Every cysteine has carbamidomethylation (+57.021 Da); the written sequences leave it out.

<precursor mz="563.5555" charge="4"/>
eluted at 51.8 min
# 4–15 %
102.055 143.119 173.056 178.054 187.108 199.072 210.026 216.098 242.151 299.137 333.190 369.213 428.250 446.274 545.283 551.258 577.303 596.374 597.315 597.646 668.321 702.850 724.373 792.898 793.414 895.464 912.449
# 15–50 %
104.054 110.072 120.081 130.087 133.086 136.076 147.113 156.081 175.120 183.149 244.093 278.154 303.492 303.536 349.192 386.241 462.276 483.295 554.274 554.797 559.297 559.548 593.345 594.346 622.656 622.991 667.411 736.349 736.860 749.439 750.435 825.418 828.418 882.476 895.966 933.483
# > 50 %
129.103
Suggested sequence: KSGLPIALHLDHGSTFDIAMK
Assignment confidence: 99%
Modifications: none | Elemental formula: C101H163N27O29S | Explained intensity: 55% | Backbone bonds with an ion: 14 of 20 | Order not fixed by the main ion series: K1-L4, H9-H12
Fragment matches: 147.113: y1; 278.154: y2; 349.192: y3; 462.276: y4; 577.303: y5; 724.373: y6; 825.418: y7; 912.449: y8; 736.349: y13^2; 792.898: y14^2; 828.418: y15^2; 933.483: y17^2; 622.656: y17^3; 386.241: b4; 483.295: b5; 242.151: b5^2; 596.374: b6; 667.411: b7; 428.250: b12^3; 895.464: b17^2; 597.315: b17^3; 129.103: y1-H2O; 130.087: y1-NH3; 369.213: b4-NH3; 559.297: precursor-NH3^4; 104.054: imm. M; 110.072: imm. H; 120.081: imm. F; 559.548: precursor-NH3^4 isotope; 597.646: b17^3 isotope; 622.991: y17^3 isotope; 895.966: b17^2 isotope

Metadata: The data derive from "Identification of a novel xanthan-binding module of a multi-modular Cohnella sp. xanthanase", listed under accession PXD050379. Biological source: Cohnella sp. Sample conditions: strain: 56 VKM B-36720; genome: JAZDQE000000000; material: culture supernatant (secretome); extract: in-gel tryptic digest. The digestion used trypsin. The instrument in this experiment was Q Exactive HF; ions were fragmented by HCD.